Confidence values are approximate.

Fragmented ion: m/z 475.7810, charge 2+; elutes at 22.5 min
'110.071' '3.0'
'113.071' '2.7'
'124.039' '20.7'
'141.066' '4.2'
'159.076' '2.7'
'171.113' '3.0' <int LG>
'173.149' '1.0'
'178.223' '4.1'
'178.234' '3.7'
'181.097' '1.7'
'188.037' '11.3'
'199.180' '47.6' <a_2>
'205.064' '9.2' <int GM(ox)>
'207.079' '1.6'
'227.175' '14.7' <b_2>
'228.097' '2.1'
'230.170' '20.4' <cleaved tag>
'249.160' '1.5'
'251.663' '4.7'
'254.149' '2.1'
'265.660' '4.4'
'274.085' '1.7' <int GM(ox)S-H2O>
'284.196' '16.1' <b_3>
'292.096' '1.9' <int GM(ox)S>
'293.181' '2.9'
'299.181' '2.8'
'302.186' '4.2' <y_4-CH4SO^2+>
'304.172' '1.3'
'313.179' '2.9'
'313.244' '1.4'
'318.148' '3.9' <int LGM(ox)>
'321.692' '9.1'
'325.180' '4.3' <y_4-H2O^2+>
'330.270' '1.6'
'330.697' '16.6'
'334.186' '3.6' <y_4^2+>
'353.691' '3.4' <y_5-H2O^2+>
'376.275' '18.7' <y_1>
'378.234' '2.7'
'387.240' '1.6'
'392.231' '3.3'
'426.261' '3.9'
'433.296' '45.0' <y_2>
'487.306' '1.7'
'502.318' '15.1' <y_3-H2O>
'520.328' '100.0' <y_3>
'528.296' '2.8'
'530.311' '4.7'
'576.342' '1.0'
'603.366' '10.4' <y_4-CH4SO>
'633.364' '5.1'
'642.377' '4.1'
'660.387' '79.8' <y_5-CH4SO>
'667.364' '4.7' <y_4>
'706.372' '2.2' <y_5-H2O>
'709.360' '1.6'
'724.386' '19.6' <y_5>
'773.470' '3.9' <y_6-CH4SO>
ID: LLGM(ox)SGK(tmt) - 98%
Modified residues: oxidation on M4 and a TMT 6/10/11-plex tag on K7
Chemical formula: C38[13C]4H76N9[15N]O12S
Calculated monoisotopic mass: 949.5469 Da
Precursor mass error: +0.5 ppm
Share of listed intensity explained: 75%
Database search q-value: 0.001
Neutral mass: 949.547 Da
Residues the ladder does not order: none

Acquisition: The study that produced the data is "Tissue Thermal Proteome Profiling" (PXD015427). Sampled organism(s): Rattus norvegicus. Peptides were produced with trypsin as the protease. Acquired on Q Exactive with HCD.